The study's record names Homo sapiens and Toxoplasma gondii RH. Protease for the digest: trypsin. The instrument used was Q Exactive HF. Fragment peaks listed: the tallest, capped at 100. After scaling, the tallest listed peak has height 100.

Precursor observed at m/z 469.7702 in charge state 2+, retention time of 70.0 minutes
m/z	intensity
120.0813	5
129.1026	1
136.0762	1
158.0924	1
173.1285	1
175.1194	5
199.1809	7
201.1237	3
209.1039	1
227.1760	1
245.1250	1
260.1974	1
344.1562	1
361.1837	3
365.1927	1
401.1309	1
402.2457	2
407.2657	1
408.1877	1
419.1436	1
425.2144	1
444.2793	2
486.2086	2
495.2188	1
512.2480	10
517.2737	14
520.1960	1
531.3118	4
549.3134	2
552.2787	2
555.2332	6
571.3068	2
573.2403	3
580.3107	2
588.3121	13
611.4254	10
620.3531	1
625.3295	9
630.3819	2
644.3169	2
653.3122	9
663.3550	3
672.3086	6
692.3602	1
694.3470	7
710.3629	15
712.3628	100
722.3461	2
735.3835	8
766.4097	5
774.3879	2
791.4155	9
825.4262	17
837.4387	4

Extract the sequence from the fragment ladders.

Precursor m/z 469.7702, charge 2+, neutral mass 937.526 Da.

y ladder, starting at 19.018 for water plus a proton, read from the C-terminus:
y1 175.1194: +156.1016 = R
y3 425.2144: +250.0950 = a gap consistent with S + Y
y4 512.2480: +87.0336 = S
y5 625.3295: +113.0815 = L/I
y6 712.3628: +87.0333 = S
Mass difference, last y ion to MH+: 226.17 = a mass that would fit L/I + L/I

Result: [gap 226.17]SLS[gap 250.0950]R, incomplete where a mass is shown. Mass does not tell L from I, so L stands for either.

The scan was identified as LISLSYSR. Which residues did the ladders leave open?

The gap of 226.17 is LI, calculated 226.168.
The gap of 250.0950 is YS, calculated 250.095.
Whole peptide: calculated 937.523 Da, measured 937.526.

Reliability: firm
Assignments: 136.0762 Y immonium | 158.0924 y1-NH3 | 173.1285 internal-IS-CO | 175.1194 y1 | 199.1809 a2 | 201.1237 internal-IS | 227.1760 b2 | 245.1250 y2-NH3 | 408.1877 y3-NH3 | 425.2144 y3 | 495.2188 y4-NH3 | 512.2480 y4 | 625.3295 y5 | 694.3470 y6-H2O | 712.3628 y6